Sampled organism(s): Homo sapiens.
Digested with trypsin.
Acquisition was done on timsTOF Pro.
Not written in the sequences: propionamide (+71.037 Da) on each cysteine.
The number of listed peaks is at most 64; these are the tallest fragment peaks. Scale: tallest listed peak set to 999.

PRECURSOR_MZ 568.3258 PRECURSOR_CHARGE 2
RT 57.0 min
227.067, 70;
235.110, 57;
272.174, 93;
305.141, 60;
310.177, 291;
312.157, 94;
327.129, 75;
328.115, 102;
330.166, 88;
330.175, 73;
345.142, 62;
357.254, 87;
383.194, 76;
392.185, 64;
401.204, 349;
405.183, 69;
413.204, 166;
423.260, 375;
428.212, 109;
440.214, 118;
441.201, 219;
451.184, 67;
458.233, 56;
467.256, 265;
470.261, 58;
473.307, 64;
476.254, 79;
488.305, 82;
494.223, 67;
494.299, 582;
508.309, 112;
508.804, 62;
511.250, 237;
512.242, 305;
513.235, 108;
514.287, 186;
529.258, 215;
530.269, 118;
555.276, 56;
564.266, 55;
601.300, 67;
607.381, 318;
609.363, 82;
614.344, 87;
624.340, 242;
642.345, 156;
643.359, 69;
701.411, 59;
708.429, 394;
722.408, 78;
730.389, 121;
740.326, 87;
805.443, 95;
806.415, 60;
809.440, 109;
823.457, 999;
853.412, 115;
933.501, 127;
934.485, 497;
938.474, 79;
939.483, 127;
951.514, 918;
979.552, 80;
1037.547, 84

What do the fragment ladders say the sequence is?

Charge 2+ and m/z 568.3258 put the neutral mass of the precursor at 1134.637 Da.

y series from the C-terminal end, starting value H2O + H+ (19.018):
y2 310.177: +291.159 = a gap, perhaps K + Y
y3 423.260: +113.083 = L/I
y4 494.299: +71.039 = A
y5 607.381: +113.082 = L/I
y6 708.429: +101.048 = T
y7 823.457: +115.028 = D
y8 951.514: +128.057 = Q
The whole peptide (MH+) lies 184.13 above the last y ion, matching a gap, perhaps A + L/I

Start at 1.007 (a proton) and follow the b series from the N-terminus:
b 428.212: +427.205 = unidentified residues
b 529.258: +101.046 = T
b 642.345: +113.087 = L/I

Partial sequence: [gap 184.13]QDTLAL[gap 291.159]. L is written for L/I.

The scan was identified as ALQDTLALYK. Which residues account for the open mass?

- AL: calculated 184.121, observed 184.13
- YK: calculated 291.158, observed 291.159
Total: 1134.628 Da calculated, 1134.637 Da from the precursor.

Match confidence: 99%
Assignments: 310.177 y2+, 312.157 internal DTL-H2O, 327.129 internal QDT-H2O, 330.166 internal DTL, 345.142 internal QDT, 401.204 internal DTLA, 423.260 y3+, 428.212 b4+, 467.256 y8-H2O++, 476.254 y8++, 494.299 y4+, 511.250 b5-H2O+, 512.242 b5-NH3+, 529.258 b5+, 607.381 y5+, 624.340 b6-H2O+, 642.345 b6+, 708.429 y6+, 805.443 y7-H2O+, 809.440 b8-NH3+, 823.457 y7+, 933.501 y8-H2O+, 934.485 y8-NH3+, 951.514 y8+